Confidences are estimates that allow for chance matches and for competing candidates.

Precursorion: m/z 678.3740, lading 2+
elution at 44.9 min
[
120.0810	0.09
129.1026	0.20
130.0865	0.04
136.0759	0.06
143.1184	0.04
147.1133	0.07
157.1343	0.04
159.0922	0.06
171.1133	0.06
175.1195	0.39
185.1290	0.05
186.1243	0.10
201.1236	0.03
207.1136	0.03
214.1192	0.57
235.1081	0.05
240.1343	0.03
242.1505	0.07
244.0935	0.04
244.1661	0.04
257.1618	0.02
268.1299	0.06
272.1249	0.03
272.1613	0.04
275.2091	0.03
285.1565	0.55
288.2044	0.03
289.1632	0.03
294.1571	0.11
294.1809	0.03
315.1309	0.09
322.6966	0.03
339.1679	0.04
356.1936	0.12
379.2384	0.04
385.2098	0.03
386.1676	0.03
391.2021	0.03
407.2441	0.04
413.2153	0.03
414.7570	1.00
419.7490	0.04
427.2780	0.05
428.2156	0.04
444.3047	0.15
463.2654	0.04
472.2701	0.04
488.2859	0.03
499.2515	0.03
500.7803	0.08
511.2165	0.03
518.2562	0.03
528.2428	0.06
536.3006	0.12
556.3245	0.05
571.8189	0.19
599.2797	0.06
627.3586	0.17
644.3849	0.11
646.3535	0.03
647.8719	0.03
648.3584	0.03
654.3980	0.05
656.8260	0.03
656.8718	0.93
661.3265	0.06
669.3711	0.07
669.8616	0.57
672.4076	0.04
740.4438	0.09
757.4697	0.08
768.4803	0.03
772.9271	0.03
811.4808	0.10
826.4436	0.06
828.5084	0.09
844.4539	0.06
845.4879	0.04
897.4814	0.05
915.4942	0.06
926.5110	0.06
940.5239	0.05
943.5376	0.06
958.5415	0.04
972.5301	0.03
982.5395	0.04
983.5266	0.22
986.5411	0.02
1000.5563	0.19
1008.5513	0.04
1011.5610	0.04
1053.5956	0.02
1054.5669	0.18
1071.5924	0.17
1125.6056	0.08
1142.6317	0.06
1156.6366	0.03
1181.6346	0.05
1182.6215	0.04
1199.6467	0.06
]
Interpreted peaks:
- y1 +R, 175.1195
- y3 +IR, 444.3047
- y5 +AE, 644.3849
- y6 +I, 757.4697
- y6++, 379.2384
- y7 +A, 828.5084
- y7++, 414.7570
- y8 +D, 943.5376
- y8++, 472.2701
- y9 +G, 1000.5563
- y9++, 500.7803
- y10 +A, 1071.5924
- y10++, 536.3006
- y11 +A, 1142.6317
- y11++, 571.8189
- b2 +(carb)-GL, 214.1192
- b3 +A, 285.1565
- b4 +A, 356.1936
- b5 +G, 413.2153
- b6 +D, 528.2428
- b7 +A, 599.2797
- b12, 1181.6346
- y3-NH3, 427.2780
- y4-NH3, 556.3245
- y5-NH3, 627.3586
- y6-NH3, 740.4438
- y7-NH3, 811.4808
- y8-NH3, 926.5110
- y8-H2O++, 463.2654
- y9-H2O, 982.5395
- y9-NH3, 983.5266
- y10-NH3, 1054.5669
- y11-NH3, 1125.6056
- a2, 186.1243
- a3, 257.1618
- prec-H2O++, 669.3711
- prec-NH3++, 669.8616
- int LA-CO, 157.1343
- int LA, 185.1290
- int AGD, 244.0935
- int AAGD, 315.1309
- int AIAE, 385.2098
Candidate sequences:
- (carb)-GLAAGDAIAEIRR | almost certain
Modifications: carbamylation on the N-terminus
Error: +1.3 ppm
Backbone bonds with an ion: 9 of 12
Protein: Dual specificity protein phosphatase 23 (DUSP23, Q9BVJ7)
Protein's organism: Homo sapiens
Order not fixed by the main ion series: G1-L2, A9-E10, I11-R12

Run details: The biological material was derived from Homo sapiens. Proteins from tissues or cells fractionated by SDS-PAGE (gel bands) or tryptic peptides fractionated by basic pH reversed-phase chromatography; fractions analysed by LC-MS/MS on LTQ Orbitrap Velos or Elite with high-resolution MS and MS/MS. Sample details: clinical group: histologically normal; time: adult; material: natural killer cells; extract: basic reversed-phase peptide fractionation; method: basic reversed-phase fractionation, LTQ Orbitrap Elite; fraction: 28. Proteins were subjected to digestion with trypsin. Fragmentation = HCD.